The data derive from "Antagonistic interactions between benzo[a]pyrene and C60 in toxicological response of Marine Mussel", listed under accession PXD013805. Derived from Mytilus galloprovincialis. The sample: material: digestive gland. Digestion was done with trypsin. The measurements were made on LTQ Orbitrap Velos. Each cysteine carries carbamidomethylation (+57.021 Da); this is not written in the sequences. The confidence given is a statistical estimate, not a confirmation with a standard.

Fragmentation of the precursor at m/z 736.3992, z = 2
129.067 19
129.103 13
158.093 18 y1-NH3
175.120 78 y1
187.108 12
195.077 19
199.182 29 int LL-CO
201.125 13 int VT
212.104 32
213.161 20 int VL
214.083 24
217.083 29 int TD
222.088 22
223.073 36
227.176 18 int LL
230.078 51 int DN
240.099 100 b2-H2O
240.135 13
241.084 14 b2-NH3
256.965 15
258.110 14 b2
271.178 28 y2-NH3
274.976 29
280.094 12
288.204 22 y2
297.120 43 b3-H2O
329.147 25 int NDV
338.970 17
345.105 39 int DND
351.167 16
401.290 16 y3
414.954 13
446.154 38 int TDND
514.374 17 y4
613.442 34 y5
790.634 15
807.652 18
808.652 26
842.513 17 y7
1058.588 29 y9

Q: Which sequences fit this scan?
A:
1. EQGVTDNDVLLLR	0.99

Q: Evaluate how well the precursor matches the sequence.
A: Since the calculated m/z is 736.3912, the error works out to +10.9 ppm.

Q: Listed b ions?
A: b2.

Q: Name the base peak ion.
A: The ion b2-H2O gives the peak at m/z 240.099; it corresponds to the first 2 residues (EQ), charge 1+ after loss of water.